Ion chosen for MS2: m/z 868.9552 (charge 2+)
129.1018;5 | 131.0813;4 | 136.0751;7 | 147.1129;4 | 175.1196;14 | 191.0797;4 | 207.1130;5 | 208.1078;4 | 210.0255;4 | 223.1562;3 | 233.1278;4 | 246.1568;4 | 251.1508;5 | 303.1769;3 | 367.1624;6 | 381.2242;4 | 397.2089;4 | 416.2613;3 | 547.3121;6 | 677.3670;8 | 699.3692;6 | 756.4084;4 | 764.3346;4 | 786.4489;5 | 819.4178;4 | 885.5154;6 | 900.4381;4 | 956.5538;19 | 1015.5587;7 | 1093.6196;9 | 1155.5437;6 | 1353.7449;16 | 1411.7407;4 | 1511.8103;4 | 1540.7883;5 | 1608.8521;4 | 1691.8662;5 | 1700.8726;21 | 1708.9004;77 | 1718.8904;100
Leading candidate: QPGTPYHAVIQEGALR
Certainty: 0.99
Molecular formula: C77H121N23O23; Calculated monoisotopic mass: 1735.9006 Da; Precursor mass error: -2.7 ppm; Matched intensity: 28%; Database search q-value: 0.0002; Neutral mass: 1735.896 Da
Fragment assignments: 136.0751 imm. Y, 175.1196 y1+, 208.1078 b2-H2O+, 367.1624 b4-NH3+, 416.2613 y4+, 547.3121 y10++, 677.3670 y12++, 756.4084 y14++, 764.3346 b7-NH3+, 786.4489 y7+, 885.5154 y8+, 956.5538 y9+, 1093.6196 y10+, 1353.7449 y12+, 1511.8103 y14+, 1608.8521 y15+

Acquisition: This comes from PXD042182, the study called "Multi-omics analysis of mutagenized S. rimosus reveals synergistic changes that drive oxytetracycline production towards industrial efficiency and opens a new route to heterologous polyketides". The biological source of the sample is Streptomyces rimosus subsp. rimosus. Sample details: material: cells. Cleaved with trypsin. Instrument for these spectra: Q Exactive HF. Charge deconvolution was applied to those fragments whose charge was readable.